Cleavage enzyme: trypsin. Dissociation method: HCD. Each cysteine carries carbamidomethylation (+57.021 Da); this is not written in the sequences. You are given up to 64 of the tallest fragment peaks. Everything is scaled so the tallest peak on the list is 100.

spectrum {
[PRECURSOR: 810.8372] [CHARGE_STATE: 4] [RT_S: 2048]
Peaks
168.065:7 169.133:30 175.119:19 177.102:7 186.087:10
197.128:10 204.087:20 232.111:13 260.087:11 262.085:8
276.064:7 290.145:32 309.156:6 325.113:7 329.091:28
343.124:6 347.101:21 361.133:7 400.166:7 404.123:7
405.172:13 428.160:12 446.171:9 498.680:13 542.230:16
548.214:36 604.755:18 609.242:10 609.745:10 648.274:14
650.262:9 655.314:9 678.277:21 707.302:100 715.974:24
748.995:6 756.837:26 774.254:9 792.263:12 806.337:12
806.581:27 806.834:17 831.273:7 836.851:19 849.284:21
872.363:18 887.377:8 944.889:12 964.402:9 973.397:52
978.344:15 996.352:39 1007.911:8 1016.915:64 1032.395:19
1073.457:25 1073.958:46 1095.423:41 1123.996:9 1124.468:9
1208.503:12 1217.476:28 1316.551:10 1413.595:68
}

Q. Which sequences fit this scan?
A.
1. EGCVCDAGFVLSGDTCVPVGQCGCLHDDR (0.99)

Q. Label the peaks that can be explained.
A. 169.133 VP-CO internal, 175.119 y1, 186.087 GQ internal, 197.128 VP internal, 260.087 SGD internal, 262.085 TC internal, 276.064 CD internal, 290.145 y2, 329.091 b3-H2O, 347.101 b3, 361.133 SGDT internal, 404.123 CDAG internal, 405.172 y3, 428.160 b4-H2O, 446.171 b4, 542.230 y4, 609.242 y10++, 609.745 y10++ isotope, 650.262 y11-NH3++, 655.314 y5, 678.277 y18+++, 707.302 y12++, 715.974 y19+++, 748.995 y20+++, 756.837 y13++, 774.254 b7-H2O, 792.263 b7, 806.337 prec-H2O++++, 806.581 prec-NH3++++, 806.834 prec-NH3++++ isotope, 831.273 b8-H2O, 836.851 y14++, 849.284 b8, 872.363 y7, 887.377 y15++, 944.889 y16++, 964.402 y17-H2O++, 973.397 y17++, 978.344 b9-H2O, 996.352 b9, 1007.911 y18-H2O++, 1016.915 y18++, 1032.395 y8, 1073.457 y19++, 1073.958 y19++ isotope, 1095.423 b10, 1208.503 b11, 1217.476 y10, 1316.551 y11, 1413.595 y12

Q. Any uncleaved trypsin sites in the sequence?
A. Zero.

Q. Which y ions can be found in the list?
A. y1, y2, y3, y4, y5, y7, y8, y10, y11, y12, y13, y14, y15, y16, y17, y18, y19 and y20.